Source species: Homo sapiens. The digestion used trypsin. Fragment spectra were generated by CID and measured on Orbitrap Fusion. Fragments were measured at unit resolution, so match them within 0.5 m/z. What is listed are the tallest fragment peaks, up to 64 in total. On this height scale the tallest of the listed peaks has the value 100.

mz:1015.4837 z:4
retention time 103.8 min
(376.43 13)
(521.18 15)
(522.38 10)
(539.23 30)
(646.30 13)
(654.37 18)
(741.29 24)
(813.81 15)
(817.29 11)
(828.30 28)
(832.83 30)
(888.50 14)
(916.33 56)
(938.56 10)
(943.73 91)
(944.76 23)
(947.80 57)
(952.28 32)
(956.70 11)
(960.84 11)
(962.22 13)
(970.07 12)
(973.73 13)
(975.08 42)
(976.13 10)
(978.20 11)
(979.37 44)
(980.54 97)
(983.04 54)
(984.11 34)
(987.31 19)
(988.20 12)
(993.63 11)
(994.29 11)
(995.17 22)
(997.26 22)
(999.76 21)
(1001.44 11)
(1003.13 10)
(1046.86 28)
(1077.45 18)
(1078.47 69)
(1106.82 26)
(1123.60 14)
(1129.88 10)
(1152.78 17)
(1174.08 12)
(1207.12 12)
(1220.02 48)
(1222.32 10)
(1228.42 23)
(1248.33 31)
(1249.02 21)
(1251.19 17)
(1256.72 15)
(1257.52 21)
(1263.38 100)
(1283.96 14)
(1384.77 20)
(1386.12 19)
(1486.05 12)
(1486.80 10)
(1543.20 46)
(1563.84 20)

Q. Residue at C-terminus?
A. Lysine, i.e. K.

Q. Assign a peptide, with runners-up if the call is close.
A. [Acetyl]-SAAPAYSEDK[TMT6plex]GGSAGPGEPEYGHDPASGGIFSSDYK[TMT6plex]
ID confidence: 0.99

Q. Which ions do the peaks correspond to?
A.
1263.38: y33+++
1078.47: y18++
916.33: b9-H2O
1220.02: y21++
1543.20: b30++
975.08: y6
952.28: b18++
1248.33: y22++
832.83: y22+++
539.23: y2
828.30: y5
741.29: y4
1384.77: y26++
1386.12: b26++
654.37: y3
813.81: y21+++
521.18: y2-H2O
1283.96: y23++
646.30: b10++
376.43: y1
1486.05: b29++
1001.44: b19++
976.13: y6 isotope

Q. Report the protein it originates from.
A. AP-3 complex subunit beta-2 (AP3B2, Q13367), residues 2 to 37.